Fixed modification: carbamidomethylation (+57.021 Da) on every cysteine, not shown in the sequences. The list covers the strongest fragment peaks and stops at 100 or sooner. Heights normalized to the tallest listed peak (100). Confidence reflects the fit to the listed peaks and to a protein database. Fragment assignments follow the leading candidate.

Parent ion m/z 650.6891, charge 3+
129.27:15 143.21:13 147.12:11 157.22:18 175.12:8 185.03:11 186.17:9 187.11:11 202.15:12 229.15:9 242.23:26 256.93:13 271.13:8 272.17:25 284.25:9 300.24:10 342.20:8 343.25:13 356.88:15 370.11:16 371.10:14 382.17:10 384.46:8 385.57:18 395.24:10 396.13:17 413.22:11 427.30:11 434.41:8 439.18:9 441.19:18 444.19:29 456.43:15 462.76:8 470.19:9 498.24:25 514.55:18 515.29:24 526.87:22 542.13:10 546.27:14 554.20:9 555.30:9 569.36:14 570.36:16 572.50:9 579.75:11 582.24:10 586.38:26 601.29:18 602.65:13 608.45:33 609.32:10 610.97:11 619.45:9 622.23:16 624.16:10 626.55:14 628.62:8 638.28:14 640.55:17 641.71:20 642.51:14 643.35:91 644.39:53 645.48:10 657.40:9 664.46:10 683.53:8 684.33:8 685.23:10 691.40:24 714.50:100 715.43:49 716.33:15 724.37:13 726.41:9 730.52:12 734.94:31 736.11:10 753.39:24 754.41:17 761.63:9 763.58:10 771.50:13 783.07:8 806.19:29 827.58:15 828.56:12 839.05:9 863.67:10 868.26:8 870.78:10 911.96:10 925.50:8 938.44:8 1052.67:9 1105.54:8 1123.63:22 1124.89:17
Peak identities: y1 175.12, y2 272.17, y3 343.25, y4 444.19, y5 515.29, y6 586.38, y7 643.35, y8 714.50, y9 827.58, y17 2+ 691.40, b5 370.11, b6 441.19, b10 753.39, b12 2+ 434.41, b15 2+ 526.87, b16 1123.63, b16-H2O 1105.54, a4 229.15, y8 iso1 715.43
Best candidate: AGGALAGAAIGGAGGAIAGAATAPR - 0.99
Modified residues: none; Elemental formula: C82H140N28O27; Calculated monoisotopic mass: 1949.0443 Da; Bonds covered: 15 of 24; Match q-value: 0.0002; Protein: Glycine zipper domain-containing protein (KEC54_04725, A0AAX3WHR9); Protein positions: 49-73; Measured neutral mass: 1949.045 Da; Order taken from the database: A1-L5, G7-A8, A9-I10, A13-G15

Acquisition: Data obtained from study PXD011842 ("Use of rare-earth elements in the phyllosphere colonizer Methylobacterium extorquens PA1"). The sample derives from Methylorubrum extorquens PA1. Sample conditions: strain: PA1; material: bacterial cells. Cleaved with trypsin. The peptide ions were fragmented by HCD; the mass spectrometer was Orbitrap Fusion. Low-resolution MS/MS; allow 0.5 m/z on fragment masses.